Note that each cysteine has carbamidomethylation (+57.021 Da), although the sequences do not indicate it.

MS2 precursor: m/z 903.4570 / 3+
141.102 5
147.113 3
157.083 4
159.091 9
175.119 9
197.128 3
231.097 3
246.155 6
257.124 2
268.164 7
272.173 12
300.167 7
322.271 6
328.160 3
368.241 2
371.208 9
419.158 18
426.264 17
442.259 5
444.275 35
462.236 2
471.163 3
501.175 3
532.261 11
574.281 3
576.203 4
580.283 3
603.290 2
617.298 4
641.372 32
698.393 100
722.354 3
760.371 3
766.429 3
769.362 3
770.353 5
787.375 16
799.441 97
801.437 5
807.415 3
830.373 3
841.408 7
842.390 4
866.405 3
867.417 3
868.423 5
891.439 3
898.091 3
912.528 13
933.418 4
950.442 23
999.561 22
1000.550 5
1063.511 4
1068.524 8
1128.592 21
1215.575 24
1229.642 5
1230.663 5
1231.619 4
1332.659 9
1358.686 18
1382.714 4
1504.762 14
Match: QGAACSVLYLTSVETESLTGPQAVAR
ID confidence: 0.99
Theoretical neutral mass: 2707.3487 Da; Bond coverage: 14 of 25; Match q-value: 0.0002; Protein: Tensin-2 (TNS2, Q63HR2); Protein positions: 1272-1297; Order not shown by the fragments: Q1-A3, C5-L8, L10-V13, P21-V24
Matched peaks:
m/z 175.119: y1
m/z 231.097: internal ET
m/z 246.155: y2
m/z 257.124: b3
m/z 300.167: a4
m/z 328.160: b4
m/z 471.163: b5-NH3
m/z 641.372: y6
m/z 698.393: y7
m/z 769.362: b8-H2O
m/z 770.353: b8-NH3
m/z 787.375: b8
m/z 799.441: y8
m/z 912.528: y9
m/z 933.418: b9-NH3
m/z 950.442: b9
m/z 999.561: y10
m/z 1128.592: y11
m/z 1229.642: y12
m/z 1332.659: b13-H2O
m/z 1358.686: y13

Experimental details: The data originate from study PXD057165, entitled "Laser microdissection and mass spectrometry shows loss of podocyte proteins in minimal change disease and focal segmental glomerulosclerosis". The sample originates from Homo sapiens. Digestion enzyme: trypsin. Instrument of acquisition: Q Exactive.